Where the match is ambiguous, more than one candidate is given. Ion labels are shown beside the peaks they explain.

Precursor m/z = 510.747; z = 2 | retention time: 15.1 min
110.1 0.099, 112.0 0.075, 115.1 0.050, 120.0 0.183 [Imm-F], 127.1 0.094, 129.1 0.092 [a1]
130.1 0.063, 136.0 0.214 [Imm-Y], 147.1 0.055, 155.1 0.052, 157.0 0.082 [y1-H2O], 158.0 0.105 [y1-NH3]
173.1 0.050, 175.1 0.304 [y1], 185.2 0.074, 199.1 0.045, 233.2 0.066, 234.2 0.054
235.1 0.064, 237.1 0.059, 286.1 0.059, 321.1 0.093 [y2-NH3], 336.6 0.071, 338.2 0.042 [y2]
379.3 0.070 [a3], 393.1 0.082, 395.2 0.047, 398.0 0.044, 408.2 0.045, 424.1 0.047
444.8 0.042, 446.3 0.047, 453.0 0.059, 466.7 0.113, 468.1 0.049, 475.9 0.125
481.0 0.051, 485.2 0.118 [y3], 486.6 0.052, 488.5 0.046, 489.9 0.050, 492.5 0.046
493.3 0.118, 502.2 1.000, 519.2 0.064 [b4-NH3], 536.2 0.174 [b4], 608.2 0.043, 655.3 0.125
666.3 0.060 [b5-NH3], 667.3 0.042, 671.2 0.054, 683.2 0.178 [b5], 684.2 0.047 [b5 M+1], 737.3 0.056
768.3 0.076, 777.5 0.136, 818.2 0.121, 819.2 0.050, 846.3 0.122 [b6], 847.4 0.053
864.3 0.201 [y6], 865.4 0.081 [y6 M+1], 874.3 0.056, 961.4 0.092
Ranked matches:
#1 RSYEFYR [near certain, 99%]
Chemical formula: C47H65N13O13
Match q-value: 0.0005
Protein: Vezatin (VEZT, Q9HBM0)
Observed mass: 1019.479 Da

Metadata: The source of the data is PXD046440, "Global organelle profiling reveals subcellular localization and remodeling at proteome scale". Organisms in this study: Homo sapiens and Human coronavirus OC43. Recorded for this sample: strain: HEK293; material: cells. Proteolysis was carried out with trypsin. The spectra come from Orbitrap Fusion Lumos, and fragmentation was by HCD. Fragment m/z values are accurate only to about 0.5.